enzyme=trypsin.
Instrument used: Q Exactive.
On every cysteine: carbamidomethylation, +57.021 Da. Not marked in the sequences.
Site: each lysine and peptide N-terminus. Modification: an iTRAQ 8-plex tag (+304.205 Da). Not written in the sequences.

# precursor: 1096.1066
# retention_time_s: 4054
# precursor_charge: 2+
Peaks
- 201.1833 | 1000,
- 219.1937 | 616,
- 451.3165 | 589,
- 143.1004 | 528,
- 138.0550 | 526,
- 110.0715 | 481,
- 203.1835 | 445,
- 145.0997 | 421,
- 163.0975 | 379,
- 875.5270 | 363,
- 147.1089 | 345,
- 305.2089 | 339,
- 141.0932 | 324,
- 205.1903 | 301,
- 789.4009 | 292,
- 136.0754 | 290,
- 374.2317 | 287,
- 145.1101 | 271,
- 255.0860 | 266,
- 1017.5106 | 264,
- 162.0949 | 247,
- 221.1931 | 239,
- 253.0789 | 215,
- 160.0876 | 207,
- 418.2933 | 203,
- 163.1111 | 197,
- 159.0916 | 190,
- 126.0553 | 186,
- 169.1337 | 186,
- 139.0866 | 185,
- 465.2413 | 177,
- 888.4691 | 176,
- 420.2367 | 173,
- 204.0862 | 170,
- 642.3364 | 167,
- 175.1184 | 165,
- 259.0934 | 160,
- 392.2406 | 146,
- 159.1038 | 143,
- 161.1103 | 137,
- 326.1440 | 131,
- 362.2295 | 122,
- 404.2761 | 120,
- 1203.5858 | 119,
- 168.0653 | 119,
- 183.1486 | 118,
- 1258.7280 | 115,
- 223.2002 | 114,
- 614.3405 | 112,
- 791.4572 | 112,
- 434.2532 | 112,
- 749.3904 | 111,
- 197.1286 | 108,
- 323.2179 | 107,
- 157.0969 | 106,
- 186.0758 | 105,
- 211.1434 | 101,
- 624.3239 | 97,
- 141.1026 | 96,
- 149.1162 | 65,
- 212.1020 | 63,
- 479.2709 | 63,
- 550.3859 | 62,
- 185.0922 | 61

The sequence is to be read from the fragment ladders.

Taking the precursor at m/z 1096.1066 with its charge of 2+, we get a neutral mass of 2190.199 Da.

Stepping through the y ions from the C-terminus, beginning from water plus a proton (19.018):
y1 451.3165: +432.2987 = K(+304.21)
y2 550.3859: +99.0694 = V
y 875.5270: +325.1411 = residues not identified by this step
From the final y ion to the full peptide (MH+): 1315.68 = residues not identified by this step

b fragments, read from the N-terminus, starting with one proton (1.007):
b1 392.2406: +391.2333 = S with the terminal +304.21
b2 479.2709: +87.0303 = S
b3 642.3364: +163.0655 = Y
b4 789.4009: +147.0645 = F
b5 888.4691: +99.0682 = V
b6 1017.5106: +129.0415 = E
b7 1203.5858: +186.0752 = W

Joining the ladders at b 1203.5858 and y 875.5270: 113.10 = L/I

Sequence with mass gaps: SSYFVEWL{325.1411}VK. L stands for leucine or isoleucine, which have the same mass.

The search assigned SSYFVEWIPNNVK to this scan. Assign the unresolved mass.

The gap of 325.1411 is PNN, calculated 325.139.
Whole peptide: calculated 2190.193 Da, measured 2190.199.

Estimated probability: 99%
Explained peaks:
451.3165: y1
550.3859: y2
875.5270: y5
392.2406: b1
479.2709: b2
642.3364: b3
789.4009: b4
888.4691: b5
1017.5106: b6
1203.5858: b7
624.3239: b3-H2O
614.3405: a3
326.1440: internal PNN
136.0754: imm Y
159.0916: imm W
305.2089: cleaved tag